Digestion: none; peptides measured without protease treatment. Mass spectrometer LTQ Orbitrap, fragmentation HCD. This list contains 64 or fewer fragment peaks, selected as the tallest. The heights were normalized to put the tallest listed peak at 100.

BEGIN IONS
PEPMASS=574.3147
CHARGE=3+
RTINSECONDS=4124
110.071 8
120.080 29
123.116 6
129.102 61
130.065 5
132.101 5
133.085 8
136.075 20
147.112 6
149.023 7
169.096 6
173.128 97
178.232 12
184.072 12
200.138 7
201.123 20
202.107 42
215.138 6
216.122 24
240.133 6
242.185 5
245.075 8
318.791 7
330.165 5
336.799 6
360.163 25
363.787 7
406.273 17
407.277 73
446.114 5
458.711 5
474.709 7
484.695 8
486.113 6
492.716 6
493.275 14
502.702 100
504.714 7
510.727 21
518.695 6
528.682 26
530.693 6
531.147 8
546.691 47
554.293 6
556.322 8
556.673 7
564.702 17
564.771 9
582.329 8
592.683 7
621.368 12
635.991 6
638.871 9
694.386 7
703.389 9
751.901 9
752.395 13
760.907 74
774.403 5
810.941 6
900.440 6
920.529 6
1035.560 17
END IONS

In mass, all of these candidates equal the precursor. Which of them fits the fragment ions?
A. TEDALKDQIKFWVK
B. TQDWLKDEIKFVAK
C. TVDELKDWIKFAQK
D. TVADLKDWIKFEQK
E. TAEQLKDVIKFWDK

TVDELKDWIKFAQK (C).

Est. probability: 98%
Peak identities: a2 = 173.13, y12^2 = 760.91, y1-H2O = 129.10, immonium F = 120.08, b2 = 201.12, y8 = 1035.56, y4 = 493.28, y12-NH3^2 = 752.40, y5 = 621.37, y10^2 = 638.87, y12-H2O^2 = 751.90, y11^2 = 703.39, y9^2 = 582.33, y11-H2O^2 = 694.39, y1 = 147.11, y7 = 920.53